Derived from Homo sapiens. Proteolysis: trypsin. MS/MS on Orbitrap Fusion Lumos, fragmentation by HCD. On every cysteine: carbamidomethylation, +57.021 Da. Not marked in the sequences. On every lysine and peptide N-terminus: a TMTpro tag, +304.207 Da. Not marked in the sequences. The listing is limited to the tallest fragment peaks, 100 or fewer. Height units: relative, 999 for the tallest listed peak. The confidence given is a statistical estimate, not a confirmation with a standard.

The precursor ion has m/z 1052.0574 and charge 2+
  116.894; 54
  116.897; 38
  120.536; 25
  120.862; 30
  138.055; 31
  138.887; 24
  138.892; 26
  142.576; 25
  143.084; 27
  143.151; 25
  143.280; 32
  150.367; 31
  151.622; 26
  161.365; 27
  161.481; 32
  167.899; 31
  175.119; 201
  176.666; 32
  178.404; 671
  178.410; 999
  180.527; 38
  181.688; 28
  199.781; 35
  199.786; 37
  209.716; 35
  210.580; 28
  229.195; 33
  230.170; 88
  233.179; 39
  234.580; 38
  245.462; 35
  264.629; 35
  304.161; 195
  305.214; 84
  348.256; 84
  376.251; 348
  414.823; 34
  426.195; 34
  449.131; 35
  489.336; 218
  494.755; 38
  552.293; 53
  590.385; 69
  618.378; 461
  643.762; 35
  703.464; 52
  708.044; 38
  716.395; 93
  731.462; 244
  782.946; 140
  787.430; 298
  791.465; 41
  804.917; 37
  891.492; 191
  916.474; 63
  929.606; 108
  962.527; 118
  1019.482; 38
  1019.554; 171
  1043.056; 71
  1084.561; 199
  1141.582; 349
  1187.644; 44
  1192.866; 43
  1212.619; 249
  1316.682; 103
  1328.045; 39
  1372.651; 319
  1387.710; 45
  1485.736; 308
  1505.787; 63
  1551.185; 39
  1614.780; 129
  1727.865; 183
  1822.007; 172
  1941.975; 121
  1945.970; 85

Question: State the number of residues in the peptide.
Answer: The peptide has 17 residues.

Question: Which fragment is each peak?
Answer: y1+ (175.119); y2+ (304.161); cleaved tag (305.214); a1+ (348.256); b1+ (376.251); internal PAEAG (426.195); b2+ (489.336); a3+ (590.385); b3+ (618.378); a4+ (703.464); y6+ (716.395); b4+ (731.462); y7+ (787.430); b5+ (891.492); y8+ (916.474); b6+ (962.527); b7+ (1019.554); prec-H2O++ (1043.056); y10+ (1084.561); y11+ (1141.582); b9+ (1187.644); y12+ (1212.619); b10+ (1316.682); y13+ (1372.651); b11+ (1387.710); y14+ (1485.736); y15+ (1614.780); y16+ (1727.865)

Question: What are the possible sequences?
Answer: ALELCAGPAEAGLLEER
Certainty: very high, 99%